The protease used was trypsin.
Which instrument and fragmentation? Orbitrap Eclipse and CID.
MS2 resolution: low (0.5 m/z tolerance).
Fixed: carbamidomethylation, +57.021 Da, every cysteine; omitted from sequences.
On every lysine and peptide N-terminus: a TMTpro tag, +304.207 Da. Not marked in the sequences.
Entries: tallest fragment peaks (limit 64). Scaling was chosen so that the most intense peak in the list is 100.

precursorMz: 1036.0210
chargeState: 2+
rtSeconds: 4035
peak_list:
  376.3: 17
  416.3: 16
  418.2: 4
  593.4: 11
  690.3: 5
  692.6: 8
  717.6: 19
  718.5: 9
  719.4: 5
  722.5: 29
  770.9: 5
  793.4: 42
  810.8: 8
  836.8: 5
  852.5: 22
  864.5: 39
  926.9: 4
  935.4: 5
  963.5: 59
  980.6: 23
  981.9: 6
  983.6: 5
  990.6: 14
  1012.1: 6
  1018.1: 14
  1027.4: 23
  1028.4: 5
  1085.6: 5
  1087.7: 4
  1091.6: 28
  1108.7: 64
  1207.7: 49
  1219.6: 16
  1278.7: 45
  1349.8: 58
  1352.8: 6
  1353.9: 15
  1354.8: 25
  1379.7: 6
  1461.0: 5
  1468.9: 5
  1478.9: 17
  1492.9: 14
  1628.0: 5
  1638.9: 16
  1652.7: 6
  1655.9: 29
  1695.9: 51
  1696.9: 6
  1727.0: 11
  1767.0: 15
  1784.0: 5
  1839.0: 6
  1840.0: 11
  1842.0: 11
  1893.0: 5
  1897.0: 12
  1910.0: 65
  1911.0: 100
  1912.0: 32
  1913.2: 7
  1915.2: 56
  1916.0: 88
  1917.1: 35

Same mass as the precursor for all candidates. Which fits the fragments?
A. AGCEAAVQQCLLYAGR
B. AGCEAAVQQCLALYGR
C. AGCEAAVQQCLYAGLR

The answer is C.

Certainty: 0.99
Ion assignments: b(1) at 376.3 | y(4) at 416.3 | b(3) at 593.4 | y(6) at 692.6 | b(4) at 722.5 | b(5) at 793.4 | y(7) at 852.5 | b(6) at 864.5 | b(7) at 963.5 | y(8) at 980.6 | p-H2O++ at 1027.4 | b(8) or y(9)-NH3 at 1091.6 | y(9) at 1108.7 | y(10) at 1207.7 | b(9) at 1219.6 | y(11) at 1278.7 | y(12) at 1349.8 | b(10) at 1379.7 | y(13) at 1478.9 | b(11) at 1492.9 | a(12) at 1628.0 | y(14) at 1638.9 | b(12) at 1655.9 | y(15) at 1695.9 | y(15) 13C at 1696.9 | b(13) at 1727.0 | b(14)-NH3 at 1767.0 | b(14) at 1784.0 | b(15) at 1897.0